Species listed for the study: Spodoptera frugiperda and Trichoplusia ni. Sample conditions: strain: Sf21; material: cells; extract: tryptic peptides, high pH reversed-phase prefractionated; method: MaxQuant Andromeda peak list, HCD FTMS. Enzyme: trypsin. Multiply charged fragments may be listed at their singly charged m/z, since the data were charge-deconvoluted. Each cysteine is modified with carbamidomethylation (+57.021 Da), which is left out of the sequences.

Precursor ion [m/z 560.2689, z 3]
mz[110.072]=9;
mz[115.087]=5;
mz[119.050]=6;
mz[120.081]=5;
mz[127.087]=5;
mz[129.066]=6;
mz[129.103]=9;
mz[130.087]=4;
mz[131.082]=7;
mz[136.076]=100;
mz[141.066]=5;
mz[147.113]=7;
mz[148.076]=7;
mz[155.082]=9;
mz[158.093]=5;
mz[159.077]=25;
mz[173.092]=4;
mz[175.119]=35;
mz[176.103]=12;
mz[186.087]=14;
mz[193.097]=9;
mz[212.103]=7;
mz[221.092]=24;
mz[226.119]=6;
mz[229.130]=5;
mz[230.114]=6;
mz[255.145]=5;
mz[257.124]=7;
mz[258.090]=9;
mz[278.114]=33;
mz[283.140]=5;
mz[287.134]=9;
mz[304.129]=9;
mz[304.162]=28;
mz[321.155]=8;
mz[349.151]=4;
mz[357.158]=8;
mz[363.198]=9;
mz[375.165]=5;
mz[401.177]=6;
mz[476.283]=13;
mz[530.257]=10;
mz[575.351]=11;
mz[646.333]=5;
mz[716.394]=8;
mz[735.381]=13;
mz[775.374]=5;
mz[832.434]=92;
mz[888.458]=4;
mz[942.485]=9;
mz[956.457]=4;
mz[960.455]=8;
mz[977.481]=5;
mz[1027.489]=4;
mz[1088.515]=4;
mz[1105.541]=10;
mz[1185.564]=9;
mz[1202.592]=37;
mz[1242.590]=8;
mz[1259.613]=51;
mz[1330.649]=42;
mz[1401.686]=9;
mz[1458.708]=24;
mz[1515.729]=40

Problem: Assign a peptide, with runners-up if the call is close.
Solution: YGGAAGPGAGAYRPEER
Confidence: very high

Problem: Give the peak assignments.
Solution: GP-CO internal (127.087), GA internal (129.066), imm Y (136.076), GP internal (155.082), y1-NH3 (158.093), y1 (175.119), GGA internal (186.087), a2 (193.097), GPG internal (212.103), b2 (221.092), AGP internal (226.119), GGAA internal (257.124), b3 (278.114), AGPG internal (283.140), y2-NH3 (287.134), y2 (304.162), a4 (321.155), b4 (349.151), y4 (530.257), y8-NH3 (960.455), y8 (977.481), y10-NH3 (1088.515), y10 (1105.541), y11-NH3 (1185.564), y11 (1202.592), y12-NH3 (1242.590), y12 (1259.613), y13 (1330.649), y14 (1401.686), y15 (1458.708), y16 (1515.729)

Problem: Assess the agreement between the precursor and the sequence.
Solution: We calculate m/z 560.2693, so the error is -0.6 ppm.

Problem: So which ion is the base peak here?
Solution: m/z 136.076 is identified as imm Y, representing the immonium ion of tyrosine.